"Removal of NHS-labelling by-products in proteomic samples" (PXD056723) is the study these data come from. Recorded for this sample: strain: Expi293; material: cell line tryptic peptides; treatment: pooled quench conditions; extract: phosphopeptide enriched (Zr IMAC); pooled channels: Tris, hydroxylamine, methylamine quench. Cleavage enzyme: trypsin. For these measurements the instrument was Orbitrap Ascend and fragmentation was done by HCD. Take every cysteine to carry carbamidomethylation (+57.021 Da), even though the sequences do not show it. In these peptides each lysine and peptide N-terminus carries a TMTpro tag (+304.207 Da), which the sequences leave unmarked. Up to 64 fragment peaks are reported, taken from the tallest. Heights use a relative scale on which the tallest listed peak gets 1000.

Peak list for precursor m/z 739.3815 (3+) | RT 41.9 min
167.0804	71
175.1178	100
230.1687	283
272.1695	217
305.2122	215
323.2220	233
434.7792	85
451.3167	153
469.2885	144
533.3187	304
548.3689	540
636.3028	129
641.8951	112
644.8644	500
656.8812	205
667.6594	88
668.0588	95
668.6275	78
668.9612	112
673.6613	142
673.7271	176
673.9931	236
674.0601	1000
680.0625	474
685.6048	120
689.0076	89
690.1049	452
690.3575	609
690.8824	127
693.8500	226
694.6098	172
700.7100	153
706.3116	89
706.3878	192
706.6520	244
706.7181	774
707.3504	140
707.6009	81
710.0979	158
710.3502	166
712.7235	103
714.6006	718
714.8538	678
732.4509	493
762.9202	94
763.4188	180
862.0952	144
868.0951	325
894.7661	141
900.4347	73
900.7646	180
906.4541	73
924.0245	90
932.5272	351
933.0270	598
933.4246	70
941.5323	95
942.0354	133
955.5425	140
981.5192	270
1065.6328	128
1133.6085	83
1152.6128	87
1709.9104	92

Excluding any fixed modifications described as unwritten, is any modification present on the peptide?
Yes (phosphorylation on S3 and phosphorylation on S7).

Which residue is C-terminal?
Lysine, written K.

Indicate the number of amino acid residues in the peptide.
Residues: 11.

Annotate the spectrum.
m/z 305.2122: intact tag
m/z 434.7792: b2 2+
m/z 451.3167: y1
m/z 469.2885: b3-H3PO4 2+
m/z 533.3187: b4-H3PO4 2+
m/z 548.3689: y2
m/z 693.8500: b7-H3PO4 2+
m/z 706.7181: prec-H3PO4 3+
m/z 732.4509: y4
m/z 955.5425: y7-H3PO4
m/z 1065.6328: b4-H3PO4

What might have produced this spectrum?
1) KMS[+79.9663]QPGS[+79.9663]PSPK: 0.99

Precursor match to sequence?
The calculated m/z comes out at 739.3838, for an error of -3.1 ppm.

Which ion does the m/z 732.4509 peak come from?
The m/z 732.4509 peak is y4, meaning the last 4 residues (PSPK), charge 1+.

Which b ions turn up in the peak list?
b2.

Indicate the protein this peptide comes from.
Chromodomain-helicase-DNA-binding protein 4 (CHD4, Q14839, Homo sapiens), residues 1529 to 1539 (shared; other genes: 1).